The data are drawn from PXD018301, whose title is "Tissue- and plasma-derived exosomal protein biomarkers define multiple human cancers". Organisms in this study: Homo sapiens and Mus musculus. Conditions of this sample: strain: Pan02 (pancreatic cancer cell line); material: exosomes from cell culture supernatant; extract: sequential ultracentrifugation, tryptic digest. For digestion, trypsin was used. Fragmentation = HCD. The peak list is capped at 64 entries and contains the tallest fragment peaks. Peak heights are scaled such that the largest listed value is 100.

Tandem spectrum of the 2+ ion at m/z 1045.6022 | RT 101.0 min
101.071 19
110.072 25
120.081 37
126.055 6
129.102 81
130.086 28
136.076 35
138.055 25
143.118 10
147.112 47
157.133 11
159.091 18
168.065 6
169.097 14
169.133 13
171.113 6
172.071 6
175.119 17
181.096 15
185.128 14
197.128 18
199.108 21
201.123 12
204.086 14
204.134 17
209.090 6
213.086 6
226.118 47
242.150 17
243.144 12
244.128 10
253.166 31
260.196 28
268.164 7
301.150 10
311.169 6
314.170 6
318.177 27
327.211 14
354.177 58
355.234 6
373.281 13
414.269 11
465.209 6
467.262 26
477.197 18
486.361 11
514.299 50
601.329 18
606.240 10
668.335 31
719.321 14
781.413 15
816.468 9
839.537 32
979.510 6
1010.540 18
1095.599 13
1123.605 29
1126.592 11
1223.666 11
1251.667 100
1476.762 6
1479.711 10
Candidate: [Carbamidomethyl]-LRPEDITQIQPQQLLLK, 60%; or LRPE[Carbamidomethyl]DITQIQPQQLLLK, 10%; or LRPED[Carbamidomethyl]ITQIQPQQLLLK, 10%; or something unlisted, 20%
The peaks do not settle the modification site.
Observed mass: 2089.190 Da
Fragment assignments for the leading candidate:
101.071 19 immonium Q
110.072 25 unknown
120.081 37 unknown
126.055 6 unknown
129.102 81 y1-H2O
130.086 28 y1-NH3
136.076 35 unknown
138.055 25 unknown
143.118 10 a1
147.112 47 y1
157.133 11 unknown
159.091 18 unknown
168.065 6 unknown
169.097 14 unknown
169.133 13 unknown
171.113 6 b1
172.071 6 unknown
175.119 17 unknown
181.096 15 unknown
185.128 14 unknown
197.128 18 unknown
199.108 21 unknown
201.123 12 unknown
204.086 14 unknown
204.134 17 unknown
209.090 6 unknown
213.086 6 unknown
226.118 47 unknown
242.150 17 unknown
243.144 12 unknown
244.128 10 unknown
253.166 31 unknown
260.196 28 y2
268.164 7 unknown
301.150 10 unknown
311.169 6 unknown
314.170 6 unknown
318.177 27 unknown
327.211 14 b2
354.177 58 int(QPQ)
355.234 6 int(QLL)
373.281 13 y3
414.269 11 unknown
465.209 6 unknown
467.262 26 int(QIQP)
477.197 18 unknown
486.361 11 y4
514.299 50 unknown
601.329 18 unknown
606.240 10 unknown
668.335 31 b5
719.321 14 unknown
781.413 15 b6
816.468 9 unknown
839.537 32 y7
979.510 6 unknown
1010.540 18 b8
1095.599 13 unknown
1123.605 29 b9
1126.592 11 unknown
1223.666 11 a10
1251.667 100 b10
1476.762 6 b12
1479.711 10 unknown